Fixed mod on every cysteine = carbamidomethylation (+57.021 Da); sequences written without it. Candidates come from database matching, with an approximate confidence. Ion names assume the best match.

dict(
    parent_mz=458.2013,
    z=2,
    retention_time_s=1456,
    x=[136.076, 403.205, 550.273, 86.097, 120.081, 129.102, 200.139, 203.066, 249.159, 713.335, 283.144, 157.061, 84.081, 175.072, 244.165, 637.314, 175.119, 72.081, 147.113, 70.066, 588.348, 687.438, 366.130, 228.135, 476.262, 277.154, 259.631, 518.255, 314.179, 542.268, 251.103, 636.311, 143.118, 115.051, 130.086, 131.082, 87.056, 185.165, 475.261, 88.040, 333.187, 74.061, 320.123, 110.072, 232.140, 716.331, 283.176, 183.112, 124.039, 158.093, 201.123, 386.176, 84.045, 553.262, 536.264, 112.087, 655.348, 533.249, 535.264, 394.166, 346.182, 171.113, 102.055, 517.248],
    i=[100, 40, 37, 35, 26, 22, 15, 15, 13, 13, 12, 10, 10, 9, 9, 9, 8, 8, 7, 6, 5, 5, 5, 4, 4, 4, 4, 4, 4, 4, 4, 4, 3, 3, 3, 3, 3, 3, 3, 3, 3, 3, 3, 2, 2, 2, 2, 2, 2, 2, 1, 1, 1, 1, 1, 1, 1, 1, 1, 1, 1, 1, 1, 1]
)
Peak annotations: Imm-N 87.056, Imm-D 88.040, Imm-R-NH3 112.087, Imm-F 120.081, Imm-Y 136.076, y1-NH3 158.093, a2 175.072, y1 175.119, b2 203.066, y2 232.140, y3 346.182, b3 366.130, y4-NH3 386.176, y4 403.205, y5-NH3 533.249, y5 550.273, y6 713.335
Best match: SDYFGNGR (very strong)
Matched intensity: 52%
Cleavages seen: 6 of 7
Observed mass: 914.388 Da
Specificity: one end was not made by the enzyme
Order taken from the database: S1-D2

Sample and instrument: Proteins were proteolysed with trypsin.